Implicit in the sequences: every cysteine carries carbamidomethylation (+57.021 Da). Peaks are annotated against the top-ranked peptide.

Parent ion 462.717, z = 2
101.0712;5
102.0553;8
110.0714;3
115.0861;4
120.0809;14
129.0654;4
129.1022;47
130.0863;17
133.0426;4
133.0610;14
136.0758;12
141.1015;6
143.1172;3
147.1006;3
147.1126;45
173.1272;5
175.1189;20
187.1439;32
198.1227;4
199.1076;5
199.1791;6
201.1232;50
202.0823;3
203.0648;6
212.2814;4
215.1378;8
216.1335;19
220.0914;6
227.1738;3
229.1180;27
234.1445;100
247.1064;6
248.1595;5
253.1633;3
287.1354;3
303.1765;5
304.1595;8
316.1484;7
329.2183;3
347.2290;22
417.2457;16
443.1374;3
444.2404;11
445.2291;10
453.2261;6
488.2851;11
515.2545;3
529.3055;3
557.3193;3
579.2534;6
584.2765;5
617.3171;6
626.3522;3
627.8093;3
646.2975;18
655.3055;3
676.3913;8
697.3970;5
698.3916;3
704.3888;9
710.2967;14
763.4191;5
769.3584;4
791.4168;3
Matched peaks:
187.1439 a2+
175.1189 y1+
646.2975 y5-CH4SO+
710.2967 y5+
102.0553 imm E
215.1378 b2+
579.2534 y4+
303.1765 y2+
101.0712 imm Q
515.2545 y4-CH4SO+
Peptide: TLMM[Oxidation]EQR (90%)
Calculated monoisotopic mass: 923.4205 Da; Share of listed intensity explained: 17%; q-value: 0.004

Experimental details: Derived from Mus musculus. Sample conditions: genotype: wild type; material: intestine; extract: integral membrane fraction (carbonate-extracted); time: adult. Peptides were generated by digestion with trypsin.